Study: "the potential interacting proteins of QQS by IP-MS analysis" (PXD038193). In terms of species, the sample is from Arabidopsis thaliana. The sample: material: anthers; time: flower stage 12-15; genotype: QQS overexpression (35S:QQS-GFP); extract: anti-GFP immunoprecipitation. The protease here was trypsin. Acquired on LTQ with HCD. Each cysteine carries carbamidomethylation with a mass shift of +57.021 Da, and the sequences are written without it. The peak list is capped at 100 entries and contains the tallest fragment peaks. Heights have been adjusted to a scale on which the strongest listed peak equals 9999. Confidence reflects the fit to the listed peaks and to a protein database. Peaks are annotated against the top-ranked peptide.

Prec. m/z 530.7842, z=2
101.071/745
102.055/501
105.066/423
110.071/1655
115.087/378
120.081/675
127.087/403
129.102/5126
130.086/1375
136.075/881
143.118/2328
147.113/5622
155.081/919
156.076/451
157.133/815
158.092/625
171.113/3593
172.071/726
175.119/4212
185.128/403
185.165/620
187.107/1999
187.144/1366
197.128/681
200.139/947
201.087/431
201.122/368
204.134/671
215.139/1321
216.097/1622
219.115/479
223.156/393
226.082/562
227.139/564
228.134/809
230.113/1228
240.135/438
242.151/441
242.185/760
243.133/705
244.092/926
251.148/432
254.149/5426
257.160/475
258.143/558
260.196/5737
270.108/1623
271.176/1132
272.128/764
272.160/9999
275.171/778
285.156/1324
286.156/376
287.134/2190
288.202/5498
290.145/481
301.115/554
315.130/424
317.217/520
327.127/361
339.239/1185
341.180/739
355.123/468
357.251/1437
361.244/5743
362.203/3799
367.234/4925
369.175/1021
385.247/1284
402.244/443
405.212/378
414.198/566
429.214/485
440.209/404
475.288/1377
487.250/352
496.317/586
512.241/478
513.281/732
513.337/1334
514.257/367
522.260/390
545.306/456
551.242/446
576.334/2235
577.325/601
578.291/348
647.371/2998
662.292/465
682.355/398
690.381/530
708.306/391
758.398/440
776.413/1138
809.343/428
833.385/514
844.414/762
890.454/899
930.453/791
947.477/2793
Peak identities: y1 +K (147.113), y2 +Q (275.171), y3 +S (362.203), y4 +I (475.288), y5 +T (576.334), y6 +A (647.371), y7 +E (776.413), y8 +N (890.454), y9 +G (947.477), b2 +LG (171.113), b3 +N (285.156), b4 +E (414.198), y1-18 (129.102), y1-17 (130.086), y2-17 (258.143), y7-18 (758.398), y9-17 (930.453), a2 (143.118), a3 (257.160), internal-GNE (301.115), internal-NEA (315.130), Imm-Q (101.071), Imm-E (102.055)
Proposed peptides:
- LGNEATISQK (confidence 99%)
Modified residues: none; Chemical formula: C44H77N13O17; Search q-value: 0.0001; Protein: F17A17.37 protein (ATHA2-1, Q9SFB1); Taxon: Arabidopsis thaliana